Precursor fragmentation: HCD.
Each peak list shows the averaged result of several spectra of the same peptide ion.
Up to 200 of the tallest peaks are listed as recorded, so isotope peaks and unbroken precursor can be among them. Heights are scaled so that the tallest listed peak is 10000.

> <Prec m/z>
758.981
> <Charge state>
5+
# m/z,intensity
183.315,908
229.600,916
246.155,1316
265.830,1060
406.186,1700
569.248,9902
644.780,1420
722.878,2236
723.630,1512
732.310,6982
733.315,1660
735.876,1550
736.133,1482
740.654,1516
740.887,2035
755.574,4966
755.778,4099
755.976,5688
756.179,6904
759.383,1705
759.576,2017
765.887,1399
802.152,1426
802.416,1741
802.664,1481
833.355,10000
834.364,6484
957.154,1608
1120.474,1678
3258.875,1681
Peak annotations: 246.16 is y2 +AR, 406.19 is y3 +C[+57.0215], 569.25 is y4 +Y, 732.31 is y5 +Y, 833.36 is y6 +T, 1120.47 is y9 +DTA, 644.78 is y11(2+) +PA, 735.88 is b13-NH3(2+), 755.57 is p-NH3(5+), 733.32 is y5 iso1, 755.78 is p-NH3(5+) iso1, 755.98 is p-NH3(5+) iso2, 756.18 is p-NH3(5+) iso3, 834.36 is y6 iso1
Proposed peptide: DRLTISKDTSKNQVVLKVTNM[+15.9949]DPADTATYYC[+57.0215]AR
Confidence: 0.60
Could also be: n/a